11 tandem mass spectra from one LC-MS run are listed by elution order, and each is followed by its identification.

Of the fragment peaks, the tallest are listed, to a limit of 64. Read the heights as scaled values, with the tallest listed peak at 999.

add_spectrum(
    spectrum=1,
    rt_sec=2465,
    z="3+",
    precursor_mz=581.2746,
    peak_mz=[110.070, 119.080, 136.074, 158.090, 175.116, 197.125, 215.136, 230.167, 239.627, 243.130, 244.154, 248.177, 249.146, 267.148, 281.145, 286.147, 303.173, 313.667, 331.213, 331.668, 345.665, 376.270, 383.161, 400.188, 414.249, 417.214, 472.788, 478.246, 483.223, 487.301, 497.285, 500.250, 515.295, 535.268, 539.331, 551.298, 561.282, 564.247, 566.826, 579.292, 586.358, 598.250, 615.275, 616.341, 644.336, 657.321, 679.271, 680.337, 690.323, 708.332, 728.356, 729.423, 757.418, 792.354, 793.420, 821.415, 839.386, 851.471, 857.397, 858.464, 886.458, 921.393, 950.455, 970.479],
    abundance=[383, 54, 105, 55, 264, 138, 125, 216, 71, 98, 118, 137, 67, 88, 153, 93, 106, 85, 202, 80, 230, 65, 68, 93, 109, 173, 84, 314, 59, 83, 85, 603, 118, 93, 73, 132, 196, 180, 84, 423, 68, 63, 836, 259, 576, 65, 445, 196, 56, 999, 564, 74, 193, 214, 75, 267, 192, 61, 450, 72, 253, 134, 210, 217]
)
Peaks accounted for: 158.090 -> y1-17, 175.116 -> y1, 230.167 -> tag ion, 286.147 -> y2-17, 303.173 -> y2, 331.213 -> b1, 400.188 -> y3-17, 414.249 -> b2-64, 417.214 -> y3, 478.246 -> b2, 500.250 -> y4-64, 515.295 -> b3-64, 551.298 -> a3, 561.282 -> b3-18, 564.247 -> y4, 579.292 -> b3, 615.275 -> y5-64, 644.336 -> b4-64, 679.271 -> y5, 680.337 -> a4, 690.323 -> b4-18, 708.332 -> b4, 728.356 -> y6-64, 757.418 -> b5-64, 792.354 -> y6, 793.420 -> a5, 821.415 -> b5, 857.397 -> y7-64, 886.458 -> b6-64, 921.393 -> y7, 950.455 -> b6, 970.479 -> y8-64
Possible identities: {"[+229.1629]-TM[+15.9949]TELEIDM[+15.9949]NQR": "99%"}

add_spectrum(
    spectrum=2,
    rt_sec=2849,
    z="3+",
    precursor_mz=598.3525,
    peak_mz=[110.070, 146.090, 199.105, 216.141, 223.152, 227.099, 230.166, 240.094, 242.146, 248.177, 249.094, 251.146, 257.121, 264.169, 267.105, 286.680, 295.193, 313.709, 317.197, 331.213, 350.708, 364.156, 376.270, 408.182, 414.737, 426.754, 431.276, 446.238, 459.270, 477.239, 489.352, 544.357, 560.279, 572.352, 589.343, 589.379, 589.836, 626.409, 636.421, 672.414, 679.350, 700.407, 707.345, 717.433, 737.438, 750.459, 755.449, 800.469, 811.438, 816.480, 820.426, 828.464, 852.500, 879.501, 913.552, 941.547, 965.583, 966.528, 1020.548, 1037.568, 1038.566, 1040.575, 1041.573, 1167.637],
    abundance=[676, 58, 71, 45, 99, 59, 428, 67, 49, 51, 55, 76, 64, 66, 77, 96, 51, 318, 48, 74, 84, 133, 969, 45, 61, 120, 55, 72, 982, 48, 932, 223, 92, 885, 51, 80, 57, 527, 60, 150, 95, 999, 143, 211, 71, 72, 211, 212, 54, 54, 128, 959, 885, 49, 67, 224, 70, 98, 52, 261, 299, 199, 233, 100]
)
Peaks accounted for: 110.070 -> immonium H, 199.105 -> PE-28 internal, 223.152 -> HI-28 internal, 227.099 -> PE internal, 230.166 -> tag ion, 242.146 -> QI internal, 249.094 -> EH-18 internal, 251.146 -> HI internal, 257.121 -> QQ internal, 267.105 -> EH internal, 313.709 -> y3(2+), 331.213 -> b1, 364.156 -> PEH internal, 376.270 -> y1, 426.754 -> y5(2+), 431.276 -> a2, 459.270 -> b2, 477.239 -> LPEH internal, 489.352 -> y2, 544.357 -> a3, 572.352 -> b3, 626.409 -> y3, 672.414 -> a4, 700.407 -> b4, 737.438 -> y4-18, 755.449 -> y4, 800.469 -> a5, 811.438 -> b5-17, 828.464 -> b5, 852.500 -> y5, 913.552 -> a6, 941.547 -> b6, 965.583 -> y6, 1167.637 -> b8
Possible identities: {"[+229.1629]-TQIQQLPEHIK[+229.1629]": "99%"}

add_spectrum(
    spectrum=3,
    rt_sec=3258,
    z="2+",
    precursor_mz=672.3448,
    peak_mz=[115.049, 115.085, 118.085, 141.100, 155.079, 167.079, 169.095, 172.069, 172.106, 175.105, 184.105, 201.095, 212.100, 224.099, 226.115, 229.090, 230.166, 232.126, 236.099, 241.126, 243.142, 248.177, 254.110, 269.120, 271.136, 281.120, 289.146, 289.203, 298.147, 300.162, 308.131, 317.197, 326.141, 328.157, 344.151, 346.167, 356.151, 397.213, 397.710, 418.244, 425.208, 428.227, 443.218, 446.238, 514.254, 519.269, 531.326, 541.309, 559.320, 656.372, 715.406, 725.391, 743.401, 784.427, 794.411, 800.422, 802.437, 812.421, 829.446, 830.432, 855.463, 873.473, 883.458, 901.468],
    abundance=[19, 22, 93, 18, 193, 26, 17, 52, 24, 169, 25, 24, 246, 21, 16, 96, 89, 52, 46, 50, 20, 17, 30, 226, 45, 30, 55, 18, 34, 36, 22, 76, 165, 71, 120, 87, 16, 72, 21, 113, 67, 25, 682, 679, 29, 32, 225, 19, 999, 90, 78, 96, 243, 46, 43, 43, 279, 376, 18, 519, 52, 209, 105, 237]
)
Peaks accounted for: 115.049 -> GG internal, 118.085 -> y1, 141.100 -> AP-28 internal, 155.079 -> PG internal, 169.095 -> AP internal, 172.069 -> GGG internal, 175.105 -> y2, 212.100 -> PGG internal, 226.115 -> APG internal, 229.090 -> GGGG internal, 230.166 -> tag ion, 232.126 -> y3, 269.120 -> PGGG internal, 271.136 -> y4-18, 289.146 -> y4, 289.203 -> a1, 317.197 -> b1, 326.141 -> PGGGG internal, 346.167 -> y5, 418.244 -> a2, 428.227 -> b2-18, 443.218 -> y6, 446.238 -> b2, 514.254 -> y7, 531.326 -> a3, 541.309 -> b3-18, 559.320 -> b3, 656.372 -> b4, 715.406 -> a5, 725.391 -> b5-18, 743.401 -> b5, 802.437 -> a6, 812.421 -> b6-18, 830.432 -> b6, 873.473 -> a7, 883.458 -> b7-18, 901.468 -> b7
Possible identities: {"[+229.1629]-SELPSSAPGGGGV": "99%"}

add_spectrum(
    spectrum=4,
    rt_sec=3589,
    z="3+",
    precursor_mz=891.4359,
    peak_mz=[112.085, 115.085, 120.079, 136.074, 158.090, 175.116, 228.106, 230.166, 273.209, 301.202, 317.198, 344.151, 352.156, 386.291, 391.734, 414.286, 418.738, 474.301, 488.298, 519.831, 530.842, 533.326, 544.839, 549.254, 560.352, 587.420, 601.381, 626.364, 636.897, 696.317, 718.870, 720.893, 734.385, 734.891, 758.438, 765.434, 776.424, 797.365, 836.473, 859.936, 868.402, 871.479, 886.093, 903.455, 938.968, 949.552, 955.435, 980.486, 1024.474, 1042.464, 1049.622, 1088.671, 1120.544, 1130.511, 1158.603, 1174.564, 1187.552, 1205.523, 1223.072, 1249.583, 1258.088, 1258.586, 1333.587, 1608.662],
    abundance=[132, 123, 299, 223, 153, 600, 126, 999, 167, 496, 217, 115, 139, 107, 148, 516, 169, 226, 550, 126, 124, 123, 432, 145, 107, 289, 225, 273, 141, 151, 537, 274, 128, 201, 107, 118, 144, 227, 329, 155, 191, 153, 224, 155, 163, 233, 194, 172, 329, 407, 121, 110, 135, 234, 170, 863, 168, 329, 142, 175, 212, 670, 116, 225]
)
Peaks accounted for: 112.085 -> immonium R-17, 120.079 -> immonium F, 136.074 -> immonium Y, 158.090 -> y1-17, 175.116 -> y1, 230.166 -> tag ion, 273.209 -> a1, 301.202 -> b1, 344.151 -> y3-17, 386.291 -> a2, 391.734 -> b5(2+), 414.286 -> b2, 418.738 -> b6-17(2+), 533.326 -> b8(2+), 549.254 -> y5, 626.364 -> b4, 696.317 -> y6, 734.385 -> b11(2+), 734.891 -> b11(2+) M+1, 765.434 -> b5-17, 797.365 -> y7, 836.473 -> b6-17, 868.402 -> y8, 949.552 -> b7-17, 955.435 -> y9, 980.486 -> b16-17(2+), 1042.464 -> y10, 1205.523 -> y11, 1249.583 -> b21(2+), 1333.587 -> y12
Possible identities: {"[+229.1629]-ALPDRALVNC[+57.0215]QYSSATFSTGER": "99%"}

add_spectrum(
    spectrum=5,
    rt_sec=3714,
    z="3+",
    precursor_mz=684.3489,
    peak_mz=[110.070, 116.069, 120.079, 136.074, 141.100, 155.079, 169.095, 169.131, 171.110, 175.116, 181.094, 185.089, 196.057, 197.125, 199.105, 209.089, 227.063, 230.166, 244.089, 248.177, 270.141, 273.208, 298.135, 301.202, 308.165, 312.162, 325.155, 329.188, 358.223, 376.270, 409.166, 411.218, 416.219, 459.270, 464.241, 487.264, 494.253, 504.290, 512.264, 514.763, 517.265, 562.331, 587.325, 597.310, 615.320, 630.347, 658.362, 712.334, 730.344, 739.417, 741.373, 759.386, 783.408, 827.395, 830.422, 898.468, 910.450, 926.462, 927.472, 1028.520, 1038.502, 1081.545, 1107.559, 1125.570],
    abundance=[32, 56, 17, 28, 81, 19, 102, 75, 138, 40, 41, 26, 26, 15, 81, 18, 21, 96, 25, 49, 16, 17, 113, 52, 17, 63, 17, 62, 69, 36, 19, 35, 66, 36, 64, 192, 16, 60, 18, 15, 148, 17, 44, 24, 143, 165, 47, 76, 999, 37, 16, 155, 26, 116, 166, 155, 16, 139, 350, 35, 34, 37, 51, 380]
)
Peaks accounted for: 141.100 -> PA-28 internal, 155.079 -> PG internal, 169.095 -> PA internal, 169.131 -> PV-28 internal, 171.110 -> PT-28 internal, 175.116 -> y1, 181.094 -> PT-18 internal, 185.089 -> SP internal, 197.125 -> PV internal, 199.105 -> PT internal, 230.166 -> tag ion, 244.089 -> QD internal, 270.141 -> TPA internal, 273.208 -> a1, 298.135 -> PAE internal, 301.202 -> b1, 312.162 -> y3-17, 329.188 -> y3, 358.223 -> b2, 411.218 -> PAEL internal, 416.219 -> y4, 459.270 -> a3, 464.241 -> y9(2+), 487.264 -> b3, 512.264 -> PAELT internal, 514.763 -> y10(2+), 517.265 -> y5, 587.325 -> a4, 597.310 -> b4-18, 615.320 -> b4, 630.347 -> y6, 712.334 -> b5-18, 730.344 -> b5, 741.373 -> y7-18, 759.386 -> y7, 827.395 -> b6, 830.422 -> y8, 898.468 -> a7, 910.450 -> y9-17, 926.462 -> b7, 927.472 -> y9, 1028.520 -> y10, 1107.559 -> y11-18, 1125.570 -> y11
Possible identities: {"[+229.1629]-AGEQDPVPTPAELTSPGR": "99%"}

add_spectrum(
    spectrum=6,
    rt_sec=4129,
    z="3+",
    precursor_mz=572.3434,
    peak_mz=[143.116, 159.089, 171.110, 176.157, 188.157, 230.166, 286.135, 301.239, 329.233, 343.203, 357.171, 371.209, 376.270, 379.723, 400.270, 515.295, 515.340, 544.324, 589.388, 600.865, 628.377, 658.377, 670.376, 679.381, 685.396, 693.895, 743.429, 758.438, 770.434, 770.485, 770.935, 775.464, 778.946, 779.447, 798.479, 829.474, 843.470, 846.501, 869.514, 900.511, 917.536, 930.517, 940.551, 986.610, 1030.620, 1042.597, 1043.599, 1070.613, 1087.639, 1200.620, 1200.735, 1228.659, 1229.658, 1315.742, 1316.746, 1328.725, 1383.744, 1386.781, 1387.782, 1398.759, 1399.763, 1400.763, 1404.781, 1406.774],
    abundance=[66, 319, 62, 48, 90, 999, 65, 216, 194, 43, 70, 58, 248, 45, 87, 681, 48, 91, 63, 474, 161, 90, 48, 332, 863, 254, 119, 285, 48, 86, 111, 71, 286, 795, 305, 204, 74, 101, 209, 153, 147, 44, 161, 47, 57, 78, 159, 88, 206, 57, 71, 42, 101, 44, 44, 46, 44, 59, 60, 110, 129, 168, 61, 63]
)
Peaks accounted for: 143.116 -> IG-28 internal, 159.089 -> immonium W, 171.110 -> IG internal, 230.166 -> tag ion, 286.135 -> DIG internal, 301.239 -> a1, 329.233 -> b1, 357.171 -> ADIG internal, 376.270 -> y1, 379.723 -> y4-17(2+), 400.270 -> b2, 515.295 -> b3, 515.340 -> y2-17, 544.324 -> y8(2+), 589.388 -> y3, 600.865 -> y9(2+), 628.377 -> b4, 658.377 -> y10(2+), 670.376 -> b11(2+), 685.396 -> b5, 693.895 -> y11(2+), 758.438 -> y4-17, 770.485 -> a6, 775.464 -> y4, 798.479 -> b6, 829.474 -> y5-17, 846.501 -> y5, 869.514 -> b7, 900.511 -> y6-17, 917.536 -> y6, 940.551 -> b8, 1030.620 -> y7, 1070.613 -> y8-17, 1087.639 -> y8, 1315.742 -> y10, 1316.746 -> y10 M+1, 1386.781 -> y11, 1387.782 -> y11 M+1
Possible identities: {"[+229.1629]-VADIGLAAWGRK[+229.1629]": "99%"}

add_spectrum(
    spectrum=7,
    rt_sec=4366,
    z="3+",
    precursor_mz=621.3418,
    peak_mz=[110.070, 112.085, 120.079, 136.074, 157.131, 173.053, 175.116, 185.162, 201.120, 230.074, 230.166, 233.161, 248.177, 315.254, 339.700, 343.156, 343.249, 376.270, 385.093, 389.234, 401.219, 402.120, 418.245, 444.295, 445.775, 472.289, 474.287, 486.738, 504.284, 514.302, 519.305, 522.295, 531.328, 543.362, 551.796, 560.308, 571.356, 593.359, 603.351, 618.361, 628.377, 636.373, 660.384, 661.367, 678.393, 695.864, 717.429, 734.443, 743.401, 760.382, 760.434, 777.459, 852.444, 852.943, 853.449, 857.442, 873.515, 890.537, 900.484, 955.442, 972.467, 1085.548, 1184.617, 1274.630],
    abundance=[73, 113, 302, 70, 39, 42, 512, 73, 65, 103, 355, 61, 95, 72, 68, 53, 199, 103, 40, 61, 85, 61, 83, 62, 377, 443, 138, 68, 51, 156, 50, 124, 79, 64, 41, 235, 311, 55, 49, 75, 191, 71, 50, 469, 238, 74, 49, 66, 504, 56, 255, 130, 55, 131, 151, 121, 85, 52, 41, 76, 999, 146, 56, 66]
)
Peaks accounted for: 112.085 -> immonium R-17, 120.079 -> immonium F, 173.053 -> GD internal, 175.116 -> y1, 201.120 -> IS internal, 230.074 -> DN internal, 230.166 -> tag ion, 315.254 -> a1, 339.700 -> y5(2+), 343.156 -> NDL internal, 343.249 -> b1, 389.234 -> y6(2+), 401.219 -> y3-17, 402.120 -> GDND internal, 418.245 -> y3, 444.295 -> a2, 445.775 -> y7(2+), 472.289 -> b2, 504.284 -> FISR internal, 514.302 -> y4-17, 531.328 -> y4, 543.362 -> a3, 551.796 -> y9-17(2+), 560.308 -> y9(2+), 571.356 -> b3, 628.377 -> b4, 660.384 -> y5-18, 661.367 -> y5-17, 678.393 -> y5, 695.864 -> y12(2+), 743.401 -> b5, 760.382 -> y13(2+), 760.434 -> y6-17, 777.459 -> y6, 857.442 -> b6, 873.515 -> y7-17, 890.537 -> y7, 955.442 -> b7-17, 972.467 -> b7, 1085.548 -> b8, 1184.617 -> b9, 1274.630 -> y11-17
Possible identities: {"[+229.1629]-LEVGDNDLVFISRR": "99%"}

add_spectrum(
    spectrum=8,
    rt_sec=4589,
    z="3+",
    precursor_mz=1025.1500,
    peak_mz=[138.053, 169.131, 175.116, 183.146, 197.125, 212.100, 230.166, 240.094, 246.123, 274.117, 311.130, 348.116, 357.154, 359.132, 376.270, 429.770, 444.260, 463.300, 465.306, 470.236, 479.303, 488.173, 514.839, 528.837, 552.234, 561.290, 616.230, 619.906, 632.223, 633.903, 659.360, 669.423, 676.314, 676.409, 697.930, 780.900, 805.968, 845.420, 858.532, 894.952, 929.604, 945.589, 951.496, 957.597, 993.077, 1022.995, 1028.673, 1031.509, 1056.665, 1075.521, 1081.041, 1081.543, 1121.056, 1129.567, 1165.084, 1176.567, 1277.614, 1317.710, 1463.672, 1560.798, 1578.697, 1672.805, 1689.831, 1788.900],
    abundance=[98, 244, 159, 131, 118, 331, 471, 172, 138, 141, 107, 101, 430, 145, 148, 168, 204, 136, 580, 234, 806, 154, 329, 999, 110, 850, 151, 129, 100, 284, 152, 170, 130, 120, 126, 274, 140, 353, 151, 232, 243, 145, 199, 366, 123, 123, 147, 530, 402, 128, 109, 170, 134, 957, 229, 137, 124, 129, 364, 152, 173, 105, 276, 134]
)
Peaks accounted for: 230.166 -> tag ion, 240.094 -> b3-18, 348.116 -> M[+15.9949]EA internal, 357.154 -> PVC[+57.0215] internal, 359.132 -> PNM[+15.9949] internal, 376.270 -> y1, 463.300 -> y2, 470.236 -> PVC[+57.0215]L internal, 488.173 -> PNM[+15.9949]E internal, 552.234 -> b6-64, 616.230 -> b6, 659.360 -> y9(2+), 676.409 -> y4, 780.900 -> y11(2+), 845.420 -> y12(2+), 894.952 -> y13(2+), 945.589 -> y6, 951.496 -> y14(2+), 1022.995 -> y15-17(2+), 1031.509 -> y15(2+), 1081.041 -> y16(2+), 1081.543 -> y16(2+) M+1, 1121.056 -> y17-17(2+), 1129.567 -> y17(2+), 1165.084 -> y18(2+), 1317.710 -> y9, 1560.798 -> y11, 1672.805 -> y12-17, 1689.831 -> y12, 1788.900 -> y13
Possible identities: {"[+42.0106]-ASGPNM[+15.9949]EAPVC[+57.0215]LVENENEELRVNSK[+229.1629]": "99%"}

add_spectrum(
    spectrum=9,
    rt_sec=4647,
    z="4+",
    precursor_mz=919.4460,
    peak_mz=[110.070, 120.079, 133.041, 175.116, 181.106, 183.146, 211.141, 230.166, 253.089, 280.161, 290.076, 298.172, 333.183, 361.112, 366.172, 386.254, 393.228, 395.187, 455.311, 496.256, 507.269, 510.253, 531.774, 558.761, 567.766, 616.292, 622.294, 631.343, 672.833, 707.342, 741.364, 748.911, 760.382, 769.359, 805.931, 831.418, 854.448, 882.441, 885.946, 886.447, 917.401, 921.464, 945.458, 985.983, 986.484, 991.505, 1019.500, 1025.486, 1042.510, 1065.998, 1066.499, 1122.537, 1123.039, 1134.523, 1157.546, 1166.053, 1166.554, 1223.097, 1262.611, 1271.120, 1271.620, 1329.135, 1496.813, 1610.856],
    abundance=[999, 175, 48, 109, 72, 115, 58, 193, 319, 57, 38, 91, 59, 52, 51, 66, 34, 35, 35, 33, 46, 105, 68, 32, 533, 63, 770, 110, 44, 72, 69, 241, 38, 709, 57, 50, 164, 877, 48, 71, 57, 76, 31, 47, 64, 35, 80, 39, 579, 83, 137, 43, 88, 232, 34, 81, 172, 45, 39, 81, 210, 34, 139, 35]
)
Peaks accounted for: 110.070 -> immonium H, 120.079 -> immonium F, 133.041 -> immonium C(cam), 175.116 -> y1, 183.146 -> PL-28 internal, 211.141 -> PL internal, 230.166 -> tag ion, 253.089 -> HD internal, 280.161 -> PLS-18 internal, 290.076 -> C[+57.0215]E internal, 298.172 -> PLS internal, 333.183 -> y3, 361.112 -> C[+57.0215]EA internal, 366.172 -> LHD internal, 393.228 -> b1, 455.311 -> PK[+229.1629] internal, 507.269 -> b2, 510.253 -> b6(2+), 558.761 -> b7-18(2+), 567.766 -> b7(2+), 616.292 -> b8(2+), 622.294 -> b3, 631.343 -> y6, 672.833 -> b9(2+), 707.342 -> b10-18(2+), 741.364 -> a4, 748.911 -> y12(2+), 760.382 -> y7, 769.359 -> b4, 805.931 -> y13(2+), 831.418 -> y8, 854.448 -> a5, 882.441 -> b5, 885.946 -> y14(2+), 886.447 -> y14(2+) M+1, 921.464 -> y15(2+), 945.458 -> y9, 985.983 -> y16(2+), 986.484 -> y16(2+) M+1, 991.505 -> a6, 1019.500 -> b6, 1025.486 -> y10-17, 1042.510 -> y10, 1065.998 -> y17(2+), 1066.499 -> y17(2+) M+1, 1122.537 -> y18(2+), 1123.039 -> y18(2+) M+1, 1134.523 -> b7, 1157.546 -> y19-17(2+), 1166.053 -> y19(2+), 1166.554 -> y19(2+) M+1, 1262.611 -> y21-17(2+), 1271.120 -> y21(2+), 1271.620 -> y21(2+) M+1, 1496.813 -> y12, 1610.856 -> y13
Possible identities: {"[+229.1629]-YNDFLHDPLSLC[+57.0215]EAC[+57.0215]NPK[+229.1629]PNAENAISAR": "99%"}

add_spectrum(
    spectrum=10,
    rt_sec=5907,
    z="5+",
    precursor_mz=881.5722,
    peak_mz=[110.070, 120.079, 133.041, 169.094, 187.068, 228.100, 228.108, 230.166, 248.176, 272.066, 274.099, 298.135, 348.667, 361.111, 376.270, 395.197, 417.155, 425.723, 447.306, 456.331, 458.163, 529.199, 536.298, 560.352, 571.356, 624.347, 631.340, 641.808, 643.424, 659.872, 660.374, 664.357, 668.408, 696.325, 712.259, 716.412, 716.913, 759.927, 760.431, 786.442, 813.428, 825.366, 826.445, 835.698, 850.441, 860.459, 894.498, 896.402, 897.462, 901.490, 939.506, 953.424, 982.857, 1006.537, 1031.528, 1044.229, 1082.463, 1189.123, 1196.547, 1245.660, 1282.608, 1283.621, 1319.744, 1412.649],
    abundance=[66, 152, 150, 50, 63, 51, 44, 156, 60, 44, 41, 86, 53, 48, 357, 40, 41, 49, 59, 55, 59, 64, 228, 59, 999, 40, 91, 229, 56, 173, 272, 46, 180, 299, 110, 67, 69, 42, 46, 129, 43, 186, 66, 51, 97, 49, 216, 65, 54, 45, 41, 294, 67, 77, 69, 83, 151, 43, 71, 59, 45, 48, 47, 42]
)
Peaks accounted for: 120.079 -> immonium F, 133.041 -> immonium C(cam), 169.094 -> PA internal, 187.068 -> GE internal, 230.166 -> tag ion, 298.135 -> PAE internal, 348.667 -> y3(2+), 361.111 -> AEC[+57.0215] internal, 376.270 -> y1, 417.155 -> ETGE internal, 456.331 -> b2, 458.163 -> PAEC[+57.0215] internal, 529.199 -> PAEC[+57.0215]A internal, 536.298 -> y2, 571.356 -> b3, 668.408 -> b4, 696.325 -> y3, 825.366 -> y4, 894.498 -> b6, 896.402 -> y5, 953.424 -> y6, 1082.463 -> y7, 1282.608 -> b10, 1283.621 -> b10 M+1, 1412.649 -> b11-17
Possible identities: {"[+229.1629]-LLDPPEC[+57.0215]GNGFIETGEEC[+57.0215]DC[+57.0215]GTPAEC[+57.0215]ALEGAEC[+57.0215]C[+57.0215]K[+229.1629]": "90%"}

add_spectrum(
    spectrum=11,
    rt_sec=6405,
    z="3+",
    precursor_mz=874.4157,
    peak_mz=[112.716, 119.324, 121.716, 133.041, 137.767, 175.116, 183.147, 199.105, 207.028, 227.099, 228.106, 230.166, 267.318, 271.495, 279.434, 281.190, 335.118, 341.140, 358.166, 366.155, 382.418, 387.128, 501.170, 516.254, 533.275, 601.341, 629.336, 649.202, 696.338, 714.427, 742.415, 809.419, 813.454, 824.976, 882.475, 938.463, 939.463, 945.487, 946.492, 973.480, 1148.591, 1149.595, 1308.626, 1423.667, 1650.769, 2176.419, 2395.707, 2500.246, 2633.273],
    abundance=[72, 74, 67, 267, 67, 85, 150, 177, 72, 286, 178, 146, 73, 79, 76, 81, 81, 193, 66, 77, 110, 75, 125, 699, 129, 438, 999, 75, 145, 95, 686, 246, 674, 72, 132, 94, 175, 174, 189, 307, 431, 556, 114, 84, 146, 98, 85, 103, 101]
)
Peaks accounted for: 133.041 -> immonium C(cam), 175.116 -> y1, 199.105 -> PE-28 internal, 227.099 -> PE internal, 230.166 -> tag ion, 341.140 -> PEN internal, 387.128 -> C[+57.0215]PE internal, 501.170 -> C[+57.0215]PEN internal, 516.254 -> b3, 533.275 -> y4, 601.341 -> a4, 629.336 -> b4, 696.338 -> y5, 714.427 -> a5, 742.415 -> b5, 809.419 -> y6, 813.454 -> b6, 938.463 -> y7, 945.487 -> a7, 946.492 -> a7 M+1, 973.480 -> b7, 1148.591 -> y9, 1149.595 -> y9 M+1, 1308.626 -> y10
Possible identities: {"[+229.1629]-DGNILAC[+57.0215]PENC[+57.0215]PLELYNLMR": "99%"}

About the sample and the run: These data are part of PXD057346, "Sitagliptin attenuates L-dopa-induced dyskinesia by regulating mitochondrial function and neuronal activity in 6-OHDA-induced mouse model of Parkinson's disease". The sample under study is from Mus musculus. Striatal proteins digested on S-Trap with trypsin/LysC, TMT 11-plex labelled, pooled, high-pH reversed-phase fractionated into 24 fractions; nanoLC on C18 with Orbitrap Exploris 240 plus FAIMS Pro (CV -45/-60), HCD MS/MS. Sample conditions: run type: fraction series; material: striatum; mixed conditions: vehicle + L-dopa and sitagliptin + L-dopa; fraction: fraction 01. The proteins had been digested by trypsin. How were the spectra acquired? On Orbitrap Exploris 240, using HCD.